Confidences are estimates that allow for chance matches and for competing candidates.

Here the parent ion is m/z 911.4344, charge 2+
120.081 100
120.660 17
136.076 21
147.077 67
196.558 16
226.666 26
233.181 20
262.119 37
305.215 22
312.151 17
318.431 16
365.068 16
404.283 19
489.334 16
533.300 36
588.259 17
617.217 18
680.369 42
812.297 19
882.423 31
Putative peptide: [+304.2071]-NNFSDTGNFGFGIQ
Confidence in the match: 0.80
Observed mass: 1820.854 Da
Ion assignments:
- imm(F), 120.081
- y1, 147.077
- b3, 680.369
- internal NF, 262.119
- b2, 533.300
- b5, 882.423
- intact tag, 305.215

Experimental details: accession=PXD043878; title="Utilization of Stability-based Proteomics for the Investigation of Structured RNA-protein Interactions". Taxon: Homo sapiens. Experimental condition: strain: LNCaP; material: nuclear lysate. Proteins were cut into peptides with trypsin. Recorded with HCD fragmentation (instrument: Orbitrap Exploris 480).